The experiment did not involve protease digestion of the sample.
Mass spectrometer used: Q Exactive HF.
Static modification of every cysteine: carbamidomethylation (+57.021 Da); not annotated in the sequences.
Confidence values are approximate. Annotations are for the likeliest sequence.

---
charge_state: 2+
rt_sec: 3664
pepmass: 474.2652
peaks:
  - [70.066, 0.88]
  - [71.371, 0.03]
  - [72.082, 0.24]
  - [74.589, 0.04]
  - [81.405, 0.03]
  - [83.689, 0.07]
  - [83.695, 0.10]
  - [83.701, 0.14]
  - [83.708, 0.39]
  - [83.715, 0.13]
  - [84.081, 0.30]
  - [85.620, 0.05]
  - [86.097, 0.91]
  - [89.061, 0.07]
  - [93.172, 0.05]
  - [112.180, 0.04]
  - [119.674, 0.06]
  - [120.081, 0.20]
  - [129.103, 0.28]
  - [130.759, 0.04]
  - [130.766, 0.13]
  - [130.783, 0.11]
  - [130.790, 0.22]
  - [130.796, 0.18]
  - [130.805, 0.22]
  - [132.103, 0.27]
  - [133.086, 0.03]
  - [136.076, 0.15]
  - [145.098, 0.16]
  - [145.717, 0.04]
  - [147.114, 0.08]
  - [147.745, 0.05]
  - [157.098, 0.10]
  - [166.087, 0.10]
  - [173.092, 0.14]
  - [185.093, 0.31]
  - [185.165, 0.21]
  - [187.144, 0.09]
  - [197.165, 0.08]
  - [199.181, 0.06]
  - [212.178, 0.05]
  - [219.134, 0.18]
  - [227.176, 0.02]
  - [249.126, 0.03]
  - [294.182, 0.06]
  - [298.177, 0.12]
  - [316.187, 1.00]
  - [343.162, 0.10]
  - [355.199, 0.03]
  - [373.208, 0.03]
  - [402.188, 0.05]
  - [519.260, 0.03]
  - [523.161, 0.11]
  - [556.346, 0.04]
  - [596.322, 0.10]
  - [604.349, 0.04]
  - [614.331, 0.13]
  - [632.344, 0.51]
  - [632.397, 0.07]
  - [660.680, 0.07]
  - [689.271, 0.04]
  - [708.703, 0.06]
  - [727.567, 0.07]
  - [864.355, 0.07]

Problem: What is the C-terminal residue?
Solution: Leucine or isoleucine (L/I)

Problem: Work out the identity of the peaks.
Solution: imm P = 70.066 | imm K-17 = 84.081 | imm L/I = 86.097 | y_1 = 132.103 | internal PS-28 = 157.098 | internal PS = 185.093 | y_2 = 219.134 | y_3-18 = 298.177 | y_3 = 316.187 | internal ASTL = 373.208 | b_5 = 519.260 | a_6 = 604.349 | b_6-18 = 614.331 | b_6 = 632.344

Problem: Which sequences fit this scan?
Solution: KMASTLPSL
Confidence: 98%
Close rivals: none

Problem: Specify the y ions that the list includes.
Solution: y1, y2 and y3.

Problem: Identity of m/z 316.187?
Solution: The ion y_3 gives the peak at m/z 316.187; it corresponds to the last 3 residues (PSL), charge 1+.